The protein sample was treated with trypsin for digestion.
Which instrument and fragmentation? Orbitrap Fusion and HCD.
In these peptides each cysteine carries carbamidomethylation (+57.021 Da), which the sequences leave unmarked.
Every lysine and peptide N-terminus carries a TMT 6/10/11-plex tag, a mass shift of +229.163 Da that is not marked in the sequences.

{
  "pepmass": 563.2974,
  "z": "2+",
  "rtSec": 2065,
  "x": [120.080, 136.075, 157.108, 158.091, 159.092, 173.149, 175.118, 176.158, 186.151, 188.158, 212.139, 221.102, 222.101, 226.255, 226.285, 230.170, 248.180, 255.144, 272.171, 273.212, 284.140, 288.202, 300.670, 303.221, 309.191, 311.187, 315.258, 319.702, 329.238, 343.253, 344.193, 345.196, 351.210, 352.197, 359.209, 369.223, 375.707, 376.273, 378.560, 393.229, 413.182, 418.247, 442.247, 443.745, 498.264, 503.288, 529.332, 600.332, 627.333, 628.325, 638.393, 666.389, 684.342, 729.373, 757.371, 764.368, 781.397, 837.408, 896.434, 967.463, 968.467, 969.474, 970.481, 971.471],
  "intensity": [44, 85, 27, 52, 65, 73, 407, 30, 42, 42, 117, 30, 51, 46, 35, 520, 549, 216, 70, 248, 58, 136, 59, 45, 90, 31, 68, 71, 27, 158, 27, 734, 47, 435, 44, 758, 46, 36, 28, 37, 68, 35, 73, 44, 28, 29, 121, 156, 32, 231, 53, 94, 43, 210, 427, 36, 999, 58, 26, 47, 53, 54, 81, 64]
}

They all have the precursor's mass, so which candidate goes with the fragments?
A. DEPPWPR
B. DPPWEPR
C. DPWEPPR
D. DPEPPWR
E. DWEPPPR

Choice C (DPWEPPR). Match counts for b and y ions: 4 for A, 6 for B, 10 for C, 5 for D and 6 for E.

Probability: 99%
Annotated peaks:
| m/z | ion |
|---|---|
| 157.108 | y1-H2O |
| 158.091 | y1-NH3 |
| 159.092 | Imm-W |
| 175.118 | y1 |
| 230.170 | tag ion |
| 255.144 | y2-NH3 |
| 272.171 | y2 |
| 284.140 | internal PW |
| 345.196 | b1 |
| 351.210 | y3-H2O |
| 352.197 | y3-NH3 |
| 369.223 | y3 |
| 413.182 | internal PWE |
| 442.247 | b2 |
| 498.264 | y4 |
| 600.332 | a3 |
| 628.325 | b3 |
| 684.342 | y5 |
| 729.373 | a4 |
| 757.371 | b4 |
| 764.368 | y6-NH3 |
| 781.397 | y6 |